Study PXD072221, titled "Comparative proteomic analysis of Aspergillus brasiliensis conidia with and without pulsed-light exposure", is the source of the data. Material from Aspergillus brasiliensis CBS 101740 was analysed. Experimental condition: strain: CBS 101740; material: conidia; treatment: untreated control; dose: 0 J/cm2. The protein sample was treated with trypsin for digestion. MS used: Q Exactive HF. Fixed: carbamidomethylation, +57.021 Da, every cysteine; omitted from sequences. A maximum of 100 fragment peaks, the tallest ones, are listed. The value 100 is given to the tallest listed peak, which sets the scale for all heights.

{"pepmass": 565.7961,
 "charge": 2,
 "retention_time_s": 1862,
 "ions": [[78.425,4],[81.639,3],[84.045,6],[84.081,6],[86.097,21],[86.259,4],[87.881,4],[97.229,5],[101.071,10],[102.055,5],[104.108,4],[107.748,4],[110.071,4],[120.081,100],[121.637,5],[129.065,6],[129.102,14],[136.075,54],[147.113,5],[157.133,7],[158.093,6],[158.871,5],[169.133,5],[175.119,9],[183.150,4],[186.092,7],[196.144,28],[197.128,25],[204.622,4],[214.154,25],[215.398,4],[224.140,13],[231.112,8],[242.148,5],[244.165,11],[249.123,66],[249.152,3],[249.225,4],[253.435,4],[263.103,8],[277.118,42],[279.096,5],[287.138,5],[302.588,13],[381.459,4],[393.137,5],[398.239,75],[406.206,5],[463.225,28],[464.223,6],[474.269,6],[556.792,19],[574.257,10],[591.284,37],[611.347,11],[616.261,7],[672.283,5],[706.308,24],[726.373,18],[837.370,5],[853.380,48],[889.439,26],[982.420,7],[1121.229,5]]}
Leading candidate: QIYDNVPGPK
ID confidence: confident
Elemental formula: C51H79N13O16; Theoretical neutral mass: 1129.5768 Da; Error: +0.8 ppm; Bonds covered: 6 of 9; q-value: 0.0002; Observed mass: 1129.578 Da; Stretches of unproven order: Q1-I2, N5-V6, P7-G8
Interpreted peaks: 147.11 is y1; 244.17 is y2; 398.24 is y4; 611.35 is y6; 726.37 is y7; 889.44 is y8; 242.15 is b2; 129.10 is y1-H2O; 224.14 is b2-H2O; 616.26 is b5-H2O; 101.07 is a1; 214.15 is a2; 556.79 is precursor-H2O++; 393.14 is int(YDN); 84.05 is immonium Q-NH3; 84.08 is immonium K-NH3; 86.10 is immonium L/I; 136.08 is immonium Y